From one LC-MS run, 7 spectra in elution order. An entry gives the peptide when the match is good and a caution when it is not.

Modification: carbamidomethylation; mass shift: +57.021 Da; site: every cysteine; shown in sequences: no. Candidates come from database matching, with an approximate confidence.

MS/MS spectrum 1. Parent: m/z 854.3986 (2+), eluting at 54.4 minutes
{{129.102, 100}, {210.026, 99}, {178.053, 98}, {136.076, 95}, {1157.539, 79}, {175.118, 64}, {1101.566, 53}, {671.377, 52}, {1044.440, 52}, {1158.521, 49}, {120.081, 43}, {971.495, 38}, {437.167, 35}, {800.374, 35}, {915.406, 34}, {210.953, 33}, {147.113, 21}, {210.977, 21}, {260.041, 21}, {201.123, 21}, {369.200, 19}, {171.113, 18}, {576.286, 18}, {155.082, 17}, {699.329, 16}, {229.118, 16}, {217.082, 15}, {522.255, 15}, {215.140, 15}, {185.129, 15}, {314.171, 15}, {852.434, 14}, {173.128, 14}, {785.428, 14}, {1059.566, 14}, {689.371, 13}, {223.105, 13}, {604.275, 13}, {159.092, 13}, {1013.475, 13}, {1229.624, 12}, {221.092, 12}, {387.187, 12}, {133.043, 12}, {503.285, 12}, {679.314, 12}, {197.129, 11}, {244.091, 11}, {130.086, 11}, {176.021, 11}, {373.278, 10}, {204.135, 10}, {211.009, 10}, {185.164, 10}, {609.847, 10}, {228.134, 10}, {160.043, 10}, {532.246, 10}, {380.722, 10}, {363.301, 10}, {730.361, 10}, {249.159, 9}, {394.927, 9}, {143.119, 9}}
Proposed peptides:
#1 YGTDILEDTCGIGHR picked at isotope +1: 99%
Bond coverage: 9 of 14
Assigned peaks: 133.043 imm. C(cam), 136.076 imm. Y, 175.118 y1, 221.092 b2, 228.134 int(GIG), 369.200 y3, 387.187 int(GTDI), 437.167 b4, 532.246 b5-H2O, 699.329 y6, 800.374 y7, 915.406 y8, 1044.440 y9, 1157.539 y10

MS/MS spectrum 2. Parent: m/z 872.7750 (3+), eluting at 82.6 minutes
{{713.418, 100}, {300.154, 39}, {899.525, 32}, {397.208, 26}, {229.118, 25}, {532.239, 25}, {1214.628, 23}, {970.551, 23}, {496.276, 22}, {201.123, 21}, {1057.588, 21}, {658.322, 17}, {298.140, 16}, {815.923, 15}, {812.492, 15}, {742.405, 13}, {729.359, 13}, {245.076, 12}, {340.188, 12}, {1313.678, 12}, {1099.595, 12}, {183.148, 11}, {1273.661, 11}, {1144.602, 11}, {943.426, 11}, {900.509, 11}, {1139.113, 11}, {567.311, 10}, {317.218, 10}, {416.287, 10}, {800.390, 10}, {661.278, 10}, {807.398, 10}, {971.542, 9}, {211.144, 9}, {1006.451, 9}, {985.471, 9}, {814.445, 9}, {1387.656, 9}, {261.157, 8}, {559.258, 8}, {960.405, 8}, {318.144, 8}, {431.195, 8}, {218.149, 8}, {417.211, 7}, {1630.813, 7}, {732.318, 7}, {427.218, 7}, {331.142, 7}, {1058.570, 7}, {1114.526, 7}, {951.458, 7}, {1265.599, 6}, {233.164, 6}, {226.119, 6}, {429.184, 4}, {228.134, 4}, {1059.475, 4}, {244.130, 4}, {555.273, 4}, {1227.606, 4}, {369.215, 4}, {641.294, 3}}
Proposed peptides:
#1 DIAMQVAAANPGYVDEASVPAEVVAK picked at isotope +1: 99%
Bond coverage: 18 of 25
Assigned peaks: 201.123 a2, 218.149 y2, 228.134 int(QV), 229.118 b2, 245.076 int(DE), 298.140 int(PAE), 300.154 b3, 317.218 y3, 318.144 int(PGY), 331.142 int(AMQ), 397.208 int(VPAE), 416.287 y4, 417.211 int(PGYV), 431.195 b4, 496.276 int(PAEVV), 532.239 int(PGYVD), 559.258 b5, 567.311 int(PAEVVA), 641.294 b6-NH3, 658.322 b6, 661.278 int(PGYVDE), 713.418 y7, 729.359 b7, 800.390 b8, 807.398 y16-NH3++, 812.492 y8, 815.923 y16++, 899.525 y9, 970.551 y10, 985.471 b10, 1099.595 y11, 1214.628 y12, 1313.678 y13, 1630.813 y16

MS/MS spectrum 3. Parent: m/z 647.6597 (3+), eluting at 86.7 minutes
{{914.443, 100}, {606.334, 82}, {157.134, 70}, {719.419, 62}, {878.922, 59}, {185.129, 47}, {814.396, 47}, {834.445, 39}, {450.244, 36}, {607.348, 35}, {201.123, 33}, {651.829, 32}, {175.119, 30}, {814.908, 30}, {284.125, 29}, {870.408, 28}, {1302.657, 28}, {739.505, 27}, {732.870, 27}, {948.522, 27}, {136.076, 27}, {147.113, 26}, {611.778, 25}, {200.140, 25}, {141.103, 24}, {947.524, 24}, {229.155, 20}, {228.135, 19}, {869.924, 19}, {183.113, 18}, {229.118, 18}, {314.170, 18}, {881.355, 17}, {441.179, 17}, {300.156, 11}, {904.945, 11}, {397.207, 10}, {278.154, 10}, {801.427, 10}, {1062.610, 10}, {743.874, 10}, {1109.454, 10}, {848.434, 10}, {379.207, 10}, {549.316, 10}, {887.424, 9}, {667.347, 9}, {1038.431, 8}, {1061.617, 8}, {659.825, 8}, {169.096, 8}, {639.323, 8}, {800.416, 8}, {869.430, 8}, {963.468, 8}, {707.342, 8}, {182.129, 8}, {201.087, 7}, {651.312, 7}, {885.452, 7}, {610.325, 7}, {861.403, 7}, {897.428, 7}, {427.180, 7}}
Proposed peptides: none found

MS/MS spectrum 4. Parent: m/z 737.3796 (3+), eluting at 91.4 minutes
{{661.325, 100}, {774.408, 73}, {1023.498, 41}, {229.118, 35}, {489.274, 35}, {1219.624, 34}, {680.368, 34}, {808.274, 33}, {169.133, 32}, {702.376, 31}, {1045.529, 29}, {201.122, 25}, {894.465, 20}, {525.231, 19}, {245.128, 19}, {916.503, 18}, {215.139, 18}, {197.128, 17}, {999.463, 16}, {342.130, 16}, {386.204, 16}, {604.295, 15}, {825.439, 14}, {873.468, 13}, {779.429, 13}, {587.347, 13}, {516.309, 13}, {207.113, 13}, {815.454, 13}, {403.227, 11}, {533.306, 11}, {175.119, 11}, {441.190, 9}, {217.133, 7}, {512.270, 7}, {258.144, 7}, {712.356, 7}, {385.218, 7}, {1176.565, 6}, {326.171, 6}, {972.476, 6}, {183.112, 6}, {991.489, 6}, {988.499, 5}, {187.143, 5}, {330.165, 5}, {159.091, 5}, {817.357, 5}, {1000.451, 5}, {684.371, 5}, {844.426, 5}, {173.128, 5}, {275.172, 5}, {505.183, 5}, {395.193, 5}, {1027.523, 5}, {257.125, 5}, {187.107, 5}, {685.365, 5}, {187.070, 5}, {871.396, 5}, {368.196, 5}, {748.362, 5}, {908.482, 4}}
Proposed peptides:
#1 YPANWKGLSFETLDAIQQK picked at isotope +1: 65%
#2 YPAN(+0.98)WKGLSFETLDAIQQK: 25%
Assigned peaks for the first candidate: 159.091 imm. W, 258.144 y2-NH3, 275.172 y2, 330.165 int(TLD), 385.218 y3-H2O, 386.204 y3-NH3, 403.227 y3, 516.309 y4, 587.347 y5, 702.376 y6, 815.454 y7, 916.503 y8, 1023.498 b18-NH3++

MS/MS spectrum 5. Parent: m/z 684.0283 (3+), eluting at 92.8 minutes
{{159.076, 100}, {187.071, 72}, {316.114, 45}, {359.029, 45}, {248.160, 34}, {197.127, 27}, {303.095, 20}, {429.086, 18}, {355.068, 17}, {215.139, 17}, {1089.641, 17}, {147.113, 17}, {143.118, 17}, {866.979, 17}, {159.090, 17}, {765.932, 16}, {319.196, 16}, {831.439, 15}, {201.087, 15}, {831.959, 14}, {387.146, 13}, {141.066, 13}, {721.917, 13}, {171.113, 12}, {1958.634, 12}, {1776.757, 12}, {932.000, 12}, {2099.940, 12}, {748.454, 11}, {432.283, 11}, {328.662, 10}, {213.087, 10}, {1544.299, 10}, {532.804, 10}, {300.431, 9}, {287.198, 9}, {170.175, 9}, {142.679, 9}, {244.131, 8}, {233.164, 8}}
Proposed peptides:
#1 DAEAMAEQLKDVTLTIATK picked at isotope +2: 99%
Bond coverage: 9 of 18
Assigned peaks: 147.113 y1, 159.076 a2, 187.071 b2, 197.127 int(TL-H2O), 201.087 int(AE), 215.139 int(TL), 244.131 int(KD), 248.160 y2, 316.114 b3, 319.196 y3, 387.146 b4, 432.283 y4, 721.917 y13-NH3++, 765.932 y14++, 866.979 y16++, 1089.641 y10

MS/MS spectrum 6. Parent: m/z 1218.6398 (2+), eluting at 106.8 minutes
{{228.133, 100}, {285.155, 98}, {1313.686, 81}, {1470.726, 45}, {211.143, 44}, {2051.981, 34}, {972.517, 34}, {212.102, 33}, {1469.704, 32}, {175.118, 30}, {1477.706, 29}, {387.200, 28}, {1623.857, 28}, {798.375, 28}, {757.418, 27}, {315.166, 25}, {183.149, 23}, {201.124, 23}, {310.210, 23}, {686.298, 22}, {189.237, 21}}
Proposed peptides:
#1 NLGVPIVNGTPDDIMGDLLLPDR picked at isotope +2: 50%
#2 NLGVPIVN(+0.98)GTPDDIMGDLLLPDR picked at isotope +1: 10%
#3 anything else: 40%
Assigned peaks for the first candidate: 175.118 y1, 228.133 b2, 285.155 b3, 310.210 int(VPI), 387.200 y3, 1469.704 y13

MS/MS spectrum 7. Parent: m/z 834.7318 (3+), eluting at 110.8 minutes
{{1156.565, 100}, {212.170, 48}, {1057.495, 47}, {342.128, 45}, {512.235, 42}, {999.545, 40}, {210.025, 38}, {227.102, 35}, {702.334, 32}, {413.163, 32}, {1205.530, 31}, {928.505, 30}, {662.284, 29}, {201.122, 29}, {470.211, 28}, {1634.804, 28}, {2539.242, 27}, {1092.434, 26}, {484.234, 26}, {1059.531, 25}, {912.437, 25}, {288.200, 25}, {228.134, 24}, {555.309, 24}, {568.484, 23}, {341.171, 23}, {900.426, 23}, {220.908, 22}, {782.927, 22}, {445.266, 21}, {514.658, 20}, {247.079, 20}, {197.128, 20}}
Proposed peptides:
#1 DAPWGELDVDVVLECTGFYTSK picked at isotope +1: 40%
#2 anything else: 60%
Assigned peaks: 470.211 b4, 702.334 y6, 1205.530 y10

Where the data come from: Recorded for this sample: organism: human gut metagenome; material: feces; clinical group: healthy; extract: protein fraction from sequential DNA/RNA/protein extraction, in-gel tryptic digest. Digestion: trypsin. What were the spectra measured on? Q Exactive HF.